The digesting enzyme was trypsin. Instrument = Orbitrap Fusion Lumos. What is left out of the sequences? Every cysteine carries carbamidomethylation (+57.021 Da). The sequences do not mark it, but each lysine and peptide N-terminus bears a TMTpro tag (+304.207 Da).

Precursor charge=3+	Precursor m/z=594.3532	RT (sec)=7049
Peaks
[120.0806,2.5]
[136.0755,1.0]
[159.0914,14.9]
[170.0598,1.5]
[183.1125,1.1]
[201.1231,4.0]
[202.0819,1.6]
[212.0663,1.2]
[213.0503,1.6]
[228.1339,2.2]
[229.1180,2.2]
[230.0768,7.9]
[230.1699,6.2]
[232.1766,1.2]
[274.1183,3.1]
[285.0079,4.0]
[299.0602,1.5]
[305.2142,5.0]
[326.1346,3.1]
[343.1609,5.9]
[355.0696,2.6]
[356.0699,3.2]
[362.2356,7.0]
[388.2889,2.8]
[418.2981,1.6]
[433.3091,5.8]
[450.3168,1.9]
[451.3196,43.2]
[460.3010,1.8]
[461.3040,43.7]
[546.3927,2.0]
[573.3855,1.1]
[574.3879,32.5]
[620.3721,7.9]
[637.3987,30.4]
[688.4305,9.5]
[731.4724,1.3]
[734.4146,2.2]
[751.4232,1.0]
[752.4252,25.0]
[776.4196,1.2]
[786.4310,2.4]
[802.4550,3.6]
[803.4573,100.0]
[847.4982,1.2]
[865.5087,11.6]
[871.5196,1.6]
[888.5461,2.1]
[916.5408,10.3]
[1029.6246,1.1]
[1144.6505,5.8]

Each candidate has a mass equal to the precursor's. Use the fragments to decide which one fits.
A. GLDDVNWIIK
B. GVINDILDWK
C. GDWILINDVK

Answer: B
Matched b and y fragment ions: 2 for A, 12 for B and 3 for C.

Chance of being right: 0.99
Peak annotations: y1 at 451.3196 | y2 at 637.3987 | y3 at 752.4252 | y4 at 865.5087 | b1 at 362.2356 | b2 at 461.3040 | b3 at 574.3879 | b4 at 688.4305 | b5 at 803.4573 | b6 at 916.5408 | b7 at 1029.6246 | b8 at 1144.6505 | y2-NH3 at 620.3721 | y3-H2O at 734.4146 | y4-H2O at 847.4982 | b5-NH3 at 786.4310 | a2 at 433.3091 | a3 at 546.3927 | a6 at 888.5461 | int DI-CO at 201.1231 | int ND-CO at 202.0819 | int IN at 228.1339 | int DI at 229.1180 | int ND at 230.0768 | int IND at 343.1609 | immonium W at 159.0914 | tag ion at 305.2142